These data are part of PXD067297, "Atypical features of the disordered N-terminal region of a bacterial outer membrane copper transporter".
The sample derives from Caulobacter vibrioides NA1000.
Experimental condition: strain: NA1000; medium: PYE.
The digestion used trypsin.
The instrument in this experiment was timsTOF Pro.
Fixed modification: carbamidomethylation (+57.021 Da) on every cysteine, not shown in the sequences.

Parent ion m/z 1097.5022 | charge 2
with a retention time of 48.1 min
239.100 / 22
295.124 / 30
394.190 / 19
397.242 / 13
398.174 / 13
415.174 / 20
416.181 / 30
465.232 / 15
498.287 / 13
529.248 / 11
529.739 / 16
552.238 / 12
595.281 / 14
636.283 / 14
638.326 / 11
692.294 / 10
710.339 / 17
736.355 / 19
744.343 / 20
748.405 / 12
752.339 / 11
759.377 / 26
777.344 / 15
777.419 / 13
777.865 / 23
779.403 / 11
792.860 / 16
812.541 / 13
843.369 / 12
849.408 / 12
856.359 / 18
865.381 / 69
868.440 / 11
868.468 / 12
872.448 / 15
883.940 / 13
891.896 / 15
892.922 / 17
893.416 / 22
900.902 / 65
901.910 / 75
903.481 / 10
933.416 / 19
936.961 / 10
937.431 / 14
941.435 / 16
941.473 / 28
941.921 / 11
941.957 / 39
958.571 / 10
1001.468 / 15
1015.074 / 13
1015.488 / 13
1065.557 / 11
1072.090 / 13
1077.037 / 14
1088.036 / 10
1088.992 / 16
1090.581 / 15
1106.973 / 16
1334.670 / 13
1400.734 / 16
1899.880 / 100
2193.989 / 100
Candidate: none found
Precursor neutral mass: 2192.990 Da